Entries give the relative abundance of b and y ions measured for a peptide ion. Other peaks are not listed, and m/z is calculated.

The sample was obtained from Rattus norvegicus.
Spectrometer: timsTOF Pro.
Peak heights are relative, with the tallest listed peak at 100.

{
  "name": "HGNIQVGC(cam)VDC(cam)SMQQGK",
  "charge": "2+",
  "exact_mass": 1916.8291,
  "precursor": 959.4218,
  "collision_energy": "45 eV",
  "msms": [[1586.651, 33, "b14"], [1269.502, 90, "y11"], [1052.450, 81, "y9"], [965.462, 73, "b9"], [953.382, 68, "y8"], [706.363, 59, "b7"], [649.342, 54, "b6"], [550.273, 84, "b5"], [309.131, 100, "b3"]]
}

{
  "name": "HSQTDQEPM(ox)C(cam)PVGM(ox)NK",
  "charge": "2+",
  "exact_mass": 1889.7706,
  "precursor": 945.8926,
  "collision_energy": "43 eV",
  "msms": [[1483.594, 33, "b13"], [1065.453, 42, "y9"], [826.333, 100, "b7"], [821.364, 9, "y7"], [697.290, 47, "b6"], [661.334, 90, "y6"], [569.231, 72, "b5"], [465.213, 9, "y4"], [408.191, 72, "y3"]]
}

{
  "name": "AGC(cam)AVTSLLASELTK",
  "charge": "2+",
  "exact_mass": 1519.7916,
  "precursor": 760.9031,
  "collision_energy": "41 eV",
  "msms": [[1232.710, 19, "y12"], [1161.672, 41, "y11"], [1062.604, 22, "y10"], [961.556, 74, "y9"], [944.487, 52, "b10"], [874.524, 34, "y8"], [761.440, 31, "y7"], [648.356, 70, "y6"], [647.282, 52, "b7"], [577.319, 100, "y5"], [560.250, 52, "b6"], [459.202, 67, "b5"], [360.134, 54, "b4"], [289.096, 67, "b3"]]
}

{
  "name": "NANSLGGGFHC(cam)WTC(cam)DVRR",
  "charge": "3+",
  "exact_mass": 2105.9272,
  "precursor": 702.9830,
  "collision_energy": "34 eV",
  "msms": [[996.949, 22, "y17++"], [992.473, 14, "y7"], [961.431, 57, "y16++"], [955.438, 22, "b10"], [904.409, 53, "y15++"], [860.893, 27, "y14++"], [804.351, 100, "y13++"], [775.841, 22, "y12++"], [645.285, 22, "y9++"], [614.289, 27, "b7"], [576.755, 14, "y8++"], [557.268, 43, "b6"], [545.315, 26, "y4"], [430.288, 14, "y3"], [387.162, 21, "b4"], [186.087, 23, "b2"]]
}

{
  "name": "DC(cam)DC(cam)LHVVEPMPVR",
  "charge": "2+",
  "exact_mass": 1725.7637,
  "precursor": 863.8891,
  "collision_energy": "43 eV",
  "msms": [[1176.656, 46, "y10"], [1128.445, 10, "b9"], [1063.572, 22, "y9"], [999.402, 52, "b8"], [926.513, 46, "y8"], [900.334, 36, "b7"], [827.444, 100, "y7"], [801.265, 56, "b6"], [728.376, 68, "y6"], [599.333, 42, "y5"]]
}

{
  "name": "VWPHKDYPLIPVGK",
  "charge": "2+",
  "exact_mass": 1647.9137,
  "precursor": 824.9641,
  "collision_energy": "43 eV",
  "msms": [[1363.773, 23, "y12"], [1266.720, 17, "y11"], [1249.673, 25, "b10"], [1136.589, 3, "b9"], [1129.662, 8, "y10"], [1001.567, 19, "y9"], [926.452, 13, "b7"], [886.540, 16, "y8"], [763.389, 13, "b6"], [723.476, 18, "y7"], [648.362, 31, "b5"], [626.424, 22, "y6"], [513.340, 9, "y5"], [400.255, 100, "y4"], [383.208, 16, "b3"], [303.203, 32, "y3"], [286.155, 27, "b2"]]
}

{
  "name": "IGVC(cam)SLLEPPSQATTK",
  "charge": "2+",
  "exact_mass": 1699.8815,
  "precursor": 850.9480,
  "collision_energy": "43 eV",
  "msms": [[1184.652, 58, "y11"], [1153.592, 57, "b11"], [1071.568, 31, "y10"], [969.507, 64, "b9"], [958.484, 32, "y9"], [872.455, 100, "b8"], [829.441, 74, "y8"], [732.389, 78, "y7"], [548.304, 69, "y5"]]
}

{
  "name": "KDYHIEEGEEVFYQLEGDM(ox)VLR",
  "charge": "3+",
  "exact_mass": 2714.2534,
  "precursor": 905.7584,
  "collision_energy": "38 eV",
  "msms": [[1476.664, 7, "b12"], [1386.672, 16, "y11"], [1329.596, 25, "b11"], [1239.604, 27, "y10"], [1230.527, 38, "b10"], [1101.485, 5, "b9"], [1076.541, 6, "y9"], [1033.971, 32, "b17++"], [1005.460, 47, "b16++"], [972.442, 28, "b8"], [948.482, 10, "y8"], [940.939, 100, "b15++"], [915.421, 28, "b7"], [900.927, 58, "y15++"], [884.397, 48, "b14++"], [872.417, 33, "y14++"], [835.398, 99, "y7"], [820.367, 66, "b13++"], [807.895, 71, "y13++"], [786.378, 45, "b6"], [738.836, 35, "b12++"], [706.355, 35, "y6"], [665.302, 45, "b11++"], [649.334, 28, "y5"], [620.306, 68, "y10++"], [615.767, 55, "b10++"], [534.307, 38, "y4"]]
}

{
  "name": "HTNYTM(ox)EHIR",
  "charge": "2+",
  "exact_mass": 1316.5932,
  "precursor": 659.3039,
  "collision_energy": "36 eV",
  "msms": [[1180.542, 43, "y9"], [1079.494, 40, "y8"], [965.451, 38, "y7"], [764.303, 56, "b6"], [701.340, 44, "y5"], [617.268, 80, "b5"], [554.305, 62, "y4"], [516.220, 88, "b4"], [353.157, 100, "b3"]]
}

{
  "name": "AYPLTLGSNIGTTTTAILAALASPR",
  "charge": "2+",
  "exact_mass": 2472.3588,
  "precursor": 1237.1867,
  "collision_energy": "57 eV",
  "msms": [[1556.901, 52, "y16"], [1386.795, 56, "y14"], [1285.747, 59, "y13"], [1184.700, 26, "y12"], [1083.652, 27, "y11"], [1030.557, 48, "b10"], [917.473, 72, "b9"], [911.567, 31, "y9"], [798.483, 60, "y8"], [716.398, 58, "b7"], [685.399, 80, "y7"], [659.376, 87, "b6"], [614.362, 93, "y6"], [546.292, 81, "b5"], [430.241, 73, "y4"], [359.204, 100, "y3"], [272.172, 63, "y2"]]
}

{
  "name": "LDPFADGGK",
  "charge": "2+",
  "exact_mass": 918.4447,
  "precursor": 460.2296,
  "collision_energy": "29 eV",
  "msms": [[806.368, 18, "y8"], [691.341, 100, "y7"], [594.288, 12, "y6"], [447.220, 19, "y5"], [376.183, 16, "y4"], [326.171, 12, "b3"], [261.156, 21, "y3"], [229.118, 36, "b2"]]
}

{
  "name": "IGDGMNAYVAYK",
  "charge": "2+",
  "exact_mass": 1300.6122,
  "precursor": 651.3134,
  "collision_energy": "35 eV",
  "msms": [[1188.535, 31, "y11"], [1131.514, 70, "y10"], [1016.487, 66, "y9"], [992.451, 45, "b10"], [959.466, 89, "y8"], [921.413, 74, "b9"], [828.425, 48, "y7"], [822.345, 100, "b8"], [714.382, 87, "y6"], [659.282, 9, "b7"], [643.345, 62, "y5"], [588.245, 98, "b6"], [480.282, 52, "y4"], [381.213, 50, "y3"], [343.161, 81, "b4"], [286.140, 93, "b3"]]
}